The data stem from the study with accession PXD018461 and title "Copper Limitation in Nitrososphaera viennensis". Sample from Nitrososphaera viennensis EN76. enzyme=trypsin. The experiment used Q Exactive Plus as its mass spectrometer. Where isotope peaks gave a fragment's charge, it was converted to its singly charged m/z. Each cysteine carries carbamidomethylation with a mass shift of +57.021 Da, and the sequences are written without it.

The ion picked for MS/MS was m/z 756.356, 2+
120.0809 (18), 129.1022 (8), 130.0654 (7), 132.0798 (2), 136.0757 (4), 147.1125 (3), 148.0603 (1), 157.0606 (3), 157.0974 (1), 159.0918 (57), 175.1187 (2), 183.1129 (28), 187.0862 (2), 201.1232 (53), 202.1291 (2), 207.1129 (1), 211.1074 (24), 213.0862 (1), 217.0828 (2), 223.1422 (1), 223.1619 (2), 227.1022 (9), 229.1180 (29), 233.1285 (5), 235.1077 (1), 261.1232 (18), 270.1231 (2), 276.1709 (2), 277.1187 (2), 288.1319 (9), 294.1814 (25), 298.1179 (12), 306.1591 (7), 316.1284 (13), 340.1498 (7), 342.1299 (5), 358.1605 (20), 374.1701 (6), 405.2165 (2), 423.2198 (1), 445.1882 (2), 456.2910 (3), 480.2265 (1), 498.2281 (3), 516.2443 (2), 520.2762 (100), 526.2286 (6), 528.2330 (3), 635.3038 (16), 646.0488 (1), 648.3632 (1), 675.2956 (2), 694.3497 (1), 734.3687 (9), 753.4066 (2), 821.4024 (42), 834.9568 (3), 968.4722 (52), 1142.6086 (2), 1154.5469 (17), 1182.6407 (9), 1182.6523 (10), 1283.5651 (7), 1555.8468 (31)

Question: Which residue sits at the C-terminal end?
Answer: The residue is lysine (K).

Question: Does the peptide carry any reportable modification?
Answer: No, none to report.

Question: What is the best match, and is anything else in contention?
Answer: EVEWFSVDPEFK (prob. 0.99)

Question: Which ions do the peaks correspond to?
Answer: imm. F (120.08), y(1)-H2O (129.10), y(1) (147.11), imm. W (159.09), a(2) (201.12), a(2) iso1 (202.13), FS-CO internal (207.11), b(2)-H2O (211.11), DP internal (213.09), PE internal (227.10), b(2) (229.12), FS internal (235.11), y(2)-H2O (276.17), EF internal (277.12), EW-CO internal (288.13), y(2) (294.18), EW-H2O internal (298.12), EW internal (316.13), b(3)-H2O (340.15), DPE internal (342.13), b(3) (358.16), PEF internal (374.17), y(3)-H2O (405.22), y(3) (423.22), y(4) (520.28), b(4)-H2O (526.23), y(5) (635.30), y(6) (734.37), y(7) (821.40), y(8) (968.47), y(9) (1154.55)